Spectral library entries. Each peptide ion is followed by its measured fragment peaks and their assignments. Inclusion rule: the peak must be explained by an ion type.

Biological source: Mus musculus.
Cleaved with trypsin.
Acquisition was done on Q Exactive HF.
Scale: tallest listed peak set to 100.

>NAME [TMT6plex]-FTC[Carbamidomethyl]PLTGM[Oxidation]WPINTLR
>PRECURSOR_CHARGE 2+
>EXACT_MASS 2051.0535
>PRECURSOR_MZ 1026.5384
mz, rel. int., annotation
120.081, 6.3, imm(F)
158.093, 3.1, y1-17
159.092, 8.5, imm(W)
175.120, 19.0, y1
230.171, 100.0, whole tag
288.204, 2.7, y2
325.187, 6.2, int. PIN
349.244, 21.0, a1
377.239, 23.9, b1
450.292, 9.2, a2
478.288, 12.5, b2
610.323, 18.3, a3
638.320, 26.3, b3
713.432, 9.6, y6
848.453, 10.5, b5
882.486, 5.7, y7-17
899.508, 8.5, y7
949.499, 3.6, b6
994.532, 11.9, prec-64^2
1006.526, 8.4, b7
1039.569, 8.0, y9-64
1089.561, 8.5, b8-64
1140.622, 6.4, y10-64
1350.754, 19.6, y12-64
1510.790, 5.3, y13-64
1611.825, 7.7, y14-64
END
Certainty: 99%

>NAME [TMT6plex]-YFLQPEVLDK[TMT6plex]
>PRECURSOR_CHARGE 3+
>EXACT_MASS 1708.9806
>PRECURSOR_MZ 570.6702
mz, rel. int., annotation
101.072, 18.1, imm(Q)
120.081, 14.2, imm(F)
136.076, 4.6, imm(Y)
199.108, 29.9, int. PE-28
209.093, 4.2, int. PE-18
227.103, 47.7, int. PE
230.170, 67.4, whole tag
326.171, 8.2, int. PEV
365.239, 12.5, a1
376.276, 80.6, y1
393.234, 55.0, b1
491.303, 44.9, y2
512.308, 17.2, a2
540.302, 100.0, b2
604.388, 42.9, y3
625.392, 13.5, a3
653.387, 60.0, b3
703.456, 22.2, y4
753.452, 13.7, a4
781.446, 42.1, b4
814.486, 4.1, y5-18
832.502, 5.7, y5
929.549, 7.2, y6
1007.547, 5.3, b6
END
Certainty: 99%

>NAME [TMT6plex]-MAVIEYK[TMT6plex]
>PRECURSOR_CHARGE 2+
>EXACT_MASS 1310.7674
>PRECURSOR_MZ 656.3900
mz, rel. int., annotation
136.076, 9.6, imm(Y)
230.171, 100.0, whole tag
333.216, 13.7, a1
361.211, 23.4, b1
376.276, 24.4, y1
404.253, 6.1, a2
432.248, 33.7, b2
503.321, 7.5, a3
531.318, 26.3, b3
539.340, 17.3, y2
644.403, 9.9, b4
668.383, 8.8, y3
773.444, 12.1, b5
781.469, 7.1, y4
880.534, 1.9, y5
951.570, 5.0, y6
END
Certainty: 90%

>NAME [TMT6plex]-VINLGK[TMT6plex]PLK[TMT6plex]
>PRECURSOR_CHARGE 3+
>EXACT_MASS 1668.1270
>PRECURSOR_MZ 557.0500
mz, rel. int., annotation
230.170, 100.0, whole tag
301.244, 12.1, a1
329.238, 17.6, b1
376.276, 40.2, y1
442.323, 8.1, b2
472.337, 2.2, y4^2
489.360, 4.0, y2
500.851, 2.2, y5^2
528.371, 5.6, a3
542.370, 3.7, b6^2
586.413, 30.4, y3
614.415, 4.9, y7^2
641.455, 2.8, a4
642.413, 2.8, int. NLGK[TMT6plex]
669.450, 3.5, b4
670.956, 4.2, y8^2
671.457, 4.4, y8^2 isotope
726.472, 3.7, b5
1000.691, 2.3, y5
END
Certainty: 99%

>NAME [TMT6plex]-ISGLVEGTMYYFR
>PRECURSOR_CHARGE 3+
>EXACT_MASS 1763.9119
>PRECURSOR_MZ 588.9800
mz, rel. int., annotation
102.056, 21.2, imm(E)
104.053, 16.3, imm(M)
112.087, 3.6, imm(R-17)
120.081, 15.4, imm(F)
136.076, 27.7, imm(Y)
158.093, 8.5, y1-17
159.077, 2.8, int. GT
175.119, 26.8, y1
201.124, 4.5, int. VE-28
205.101, 2.6, int. TM-28
229.119, 3.9, int. VE
230.170, 32.0, whole tag
233.096, 3.2, int. TM
267.117, 7.3, int. MY-28
270.109, 5.0, int. EGT-18
283.144, 10.0, int. YF-28
288.119, 2.7, int. EGT
295.111, 5.5, int. MY
299.139, 9.5, int. YY-28
305.161, 14.9, y2-17
311.138, 3.0, int. YF
315.260, 12.0, a1
322.188, 10.5, y2
327.134, 4.7, int. YY
343.254, 17.7, b1
430.287, 16.6, b2
459.314, 7.3, a3
468.225, 6.8, y3-17
469.298, 5.2, b3-18
485.251, 19.7, y3
487.308, 88.1, b3
572.398, 54.2, a4
600.393, 100.0, b4
648.315, 32.6, y4
671.467, 7.0, a5
699.461, 27.1, b5
779.356, 13.3, y5
828.505, 5.5, b6
880.403, 5.2, y6
885.527, 4.5, b7
919.415, 6.5, y7-18
937.426, 16.0, y7
968.568, 3.2, b8-18
1048.457, 6.3, y8-18
1066.470, 8.3, y8
END
Certainty: 99%